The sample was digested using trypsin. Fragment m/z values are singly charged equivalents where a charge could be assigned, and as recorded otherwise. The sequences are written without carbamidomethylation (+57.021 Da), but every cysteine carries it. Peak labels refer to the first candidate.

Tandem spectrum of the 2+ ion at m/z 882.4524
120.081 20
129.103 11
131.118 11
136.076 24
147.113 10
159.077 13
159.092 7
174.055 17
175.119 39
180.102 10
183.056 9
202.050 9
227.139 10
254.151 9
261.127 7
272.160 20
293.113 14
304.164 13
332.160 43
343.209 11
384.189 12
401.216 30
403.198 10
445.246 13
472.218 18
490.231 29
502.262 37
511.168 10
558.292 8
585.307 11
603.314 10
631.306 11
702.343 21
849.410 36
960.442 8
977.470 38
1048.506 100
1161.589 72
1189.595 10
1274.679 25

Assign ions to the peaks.
y9 1048.51
y10 1161.59
internal LW[Dioxidation] 332.16
y1 175.12
y8 977.47
y4 502.26
y7 849.41
y3 401.22
b4 490.23
y11 1274.68
y6 702.34
b3 272.16
imm(F) 120.08
b4-18 472.22
y2 304.16
b2 159.08
internal LW[Dioxidation]L 445.25
y3-17 384.19
y5 631.31
b5-18 585.31
internal ALW[Dioxidation] 403.20
b5 603.31
b3-18 254.15
y8-17 960.44
imm(W) 159.09

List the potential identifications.
SALW[Dioxidation]LLAQFAETPER
Assignment confidence: 90%

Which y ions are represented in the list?
y1, y2, y3, y4, y5, y6, y7, y8, y9, y10 and y11.

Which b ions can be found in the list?
b2, b3, b4 and b5.

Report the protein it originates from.
Coatomer subunit beta (LOC118263235, A0A9R0CVX8, Spodoptera frugiperda), residues 458 to 472 (other genes whose proteins hold it: 1).

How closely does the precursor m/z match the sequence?
Calc. m/z 882.4518, error +0.7 ppm.